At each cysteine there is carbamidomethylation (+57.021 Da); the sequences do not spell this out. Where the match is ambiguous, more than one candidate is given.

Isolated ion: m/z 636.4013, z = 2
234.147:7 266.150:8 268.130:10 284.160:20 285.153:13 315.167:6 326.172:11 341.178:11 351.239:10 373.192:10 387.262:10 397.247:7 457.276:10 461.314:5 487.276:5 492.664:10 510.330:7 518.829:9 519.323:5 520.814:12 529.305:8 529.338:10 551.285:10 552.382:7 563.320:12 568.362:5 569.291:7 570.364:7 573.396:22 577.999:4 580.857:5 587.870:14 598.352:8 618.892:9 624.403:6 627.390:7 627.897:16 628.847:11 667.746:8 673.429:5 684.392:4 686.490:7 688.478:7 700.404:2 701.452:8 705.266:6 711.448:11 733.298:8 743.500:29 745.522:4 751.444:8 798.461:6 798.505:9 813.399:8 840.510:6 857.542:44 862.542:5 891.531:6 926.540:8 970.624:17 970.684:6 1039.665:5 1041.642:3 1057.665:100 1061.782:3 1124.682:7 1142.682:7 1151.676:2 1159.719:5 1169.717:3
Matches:
* LTSLNGLILLSK - 99%
Chemical formula: C58H106N14O17; Theoretical neutral mass: 1270.7860 Da; Mass error: +1.6 ppm; Bond coverage: 7 of 11; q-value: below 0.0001; Source protein: AAA ATPase (Fjoh_0999, A5FL82); Residues: 414-425; Protein's organism: Flavobacterium johnsoniae; Precursor neutral mass: 1270.788 Da
Identified fragments:
ion	m/z
y2	234.147
y5	573.396
y6	686.490
y7	743.500
y8	857.542
y9	970.624
y10	1057.665
y10++	529.338
b5	529.305
y8-NH3	840.510
y10-H2O	1039.665
y10-NH3++	520.814
b3-H2O	284.160
b4-H2O	397.247
b6-NH3	569.291
precursor-H2O++	627.390
precursor-NH3++	627.897
internal-SLN	315.167

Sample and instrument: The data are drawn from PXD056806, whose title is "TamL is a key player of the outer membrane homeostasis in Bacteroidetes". The sample was prepared from Flavobacterium johnsoniae. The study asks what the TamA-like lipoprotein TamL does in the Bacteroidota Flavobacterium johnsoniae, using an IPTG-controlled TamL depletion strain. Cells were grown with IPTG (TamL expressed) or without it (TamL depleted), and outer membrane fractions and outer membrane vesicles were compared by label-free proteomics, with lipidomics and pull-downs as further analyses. Conditions of this sample: medium: CYE medium. Proteolysis: trypsin. Source instrument: timsTOF Pro.